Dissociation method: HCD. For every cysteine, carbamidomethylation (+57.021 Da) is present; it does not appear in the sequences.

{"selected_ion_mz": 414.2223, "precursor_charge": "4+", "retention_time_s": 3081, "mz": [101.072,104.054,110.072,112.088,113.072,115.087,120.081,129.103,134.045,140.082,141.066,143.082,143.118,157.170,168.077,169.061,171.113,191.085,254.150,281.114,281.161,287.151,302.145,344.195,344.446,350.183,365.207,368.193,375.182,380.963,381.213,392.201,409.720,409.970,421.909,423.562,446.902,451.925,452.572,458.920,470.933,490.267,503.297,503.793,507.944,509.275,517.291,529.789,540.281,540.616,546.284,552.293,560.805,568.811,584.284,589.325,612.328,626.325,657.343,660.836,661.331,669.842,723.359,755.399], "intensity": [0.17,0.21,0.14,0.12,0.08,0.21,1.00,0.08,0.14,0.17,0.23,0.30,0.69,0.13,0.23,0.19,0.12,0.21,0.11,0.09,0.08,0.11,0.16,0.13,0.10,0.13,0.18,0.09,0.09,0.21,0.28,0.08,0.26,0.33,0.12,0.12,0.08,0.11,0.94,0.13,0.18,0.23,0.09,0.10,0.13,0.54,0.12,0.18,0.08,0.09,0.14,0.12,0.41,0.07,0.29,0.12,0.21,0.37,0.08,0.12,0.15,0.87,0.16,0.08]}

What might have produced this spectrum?
QGLSMRQIRFRFD
Certainty: confident, 99%

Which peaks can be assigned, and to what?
{"101.072": "a1", "104.054": "Imm-M", "112.088": "Imm-R-NH3", "120.081": "Imm-F", "134.045": "y1", "143.118": "GL-CO internal", "168.077": "b2-H2O", "169.061": "b2-NH3", "171.113": "GL internal", "281.114": "y2", "281.161": "b3-H2O", "368.193": "b4-H2O", "375.182": "SMR internal", "392.201": "b7-H2O 2+", "409.720": "precursor-H2O 4+", "409.970": "precursor-NH3 4+", "423.562": "y9 3+", "452.572": "y10 3+", "490.267": "y11 3+", "509.275": "y12 3+", "560.805": "y8-NH3 2+", "584.284": "y4", "626.325": "y9-NH3 2+", "669.842": "y10-NH3 2+", "723.359": "y5-NH3"}

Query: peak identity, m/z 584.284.
The peak at m/z 584.284 belongs to y4, i.e. the last 4 residues (FRFD), charge 1+.

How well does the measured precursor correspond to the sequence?
The m/z should be 414.2215 in theory, so the error is +1.9 ppm.

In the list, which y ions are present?
y1, y2, y4, y9, y10, y11 and y12.

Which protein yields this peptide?
Small ubiquitin-related modifier 3 (SUMO3, P55854), residues 50 to 62 (not unique: other genes encoding it, 1).